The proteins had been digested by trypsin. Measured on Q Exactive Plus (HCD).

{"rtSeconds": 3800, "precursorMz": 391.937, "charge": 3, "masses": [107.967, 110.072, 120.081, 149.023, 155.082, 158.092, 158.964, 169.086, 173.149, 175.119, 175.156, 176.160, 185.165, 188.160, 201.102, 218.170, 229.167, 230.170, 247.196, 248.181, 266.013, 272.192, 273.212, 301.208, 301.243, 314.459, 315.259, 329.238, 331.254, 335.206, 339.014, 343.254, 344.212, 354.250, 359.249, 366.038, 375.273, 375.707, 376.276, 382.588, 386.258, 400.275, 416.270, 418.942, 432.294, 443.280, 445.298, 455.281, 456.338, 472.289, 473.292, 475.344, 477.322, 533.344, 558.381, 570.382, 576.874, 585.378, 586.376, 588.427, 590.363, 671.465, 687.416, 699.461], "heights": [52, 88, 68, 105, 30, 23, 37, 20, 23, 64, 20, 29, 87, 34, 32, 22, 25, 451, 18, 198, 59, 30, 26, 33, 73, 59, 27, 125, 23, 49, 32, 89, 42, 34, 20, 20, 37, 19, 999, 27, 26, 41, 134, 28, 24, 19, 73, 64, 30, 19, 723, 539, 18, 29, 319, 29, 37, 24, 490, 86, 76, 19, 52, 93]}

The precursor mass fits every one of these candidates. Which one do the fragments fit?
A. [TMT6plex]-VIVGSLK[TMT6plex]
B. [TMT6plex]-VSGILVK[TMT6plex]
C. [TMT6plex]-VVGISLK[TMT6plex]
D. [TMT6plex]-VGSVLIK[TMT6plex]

[TMT6plex]-VSGILVK[TMT6plex], option B. In terms of matched b and y ions, the counts are 2 for A, 8 for B, 2 for C and 4 for D.

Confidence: almost certain
Ion assignments: 230.170 -> tag ion, 301.243 -> a1, 329.238 -> b1, 359.249 -> y1-NH3, 376.276 -> y1, 386.258 -> precursor-NH3^3, 416.270 -> b2, 445.298 -> a3, 455.281 -> b3-H2O, 473.292 -> b3, 475.344 -> y2, 558.381 -> a4, 586.376 -> b4, 588.427 -> y3, 671.465 -> a5, 699.461 -> b5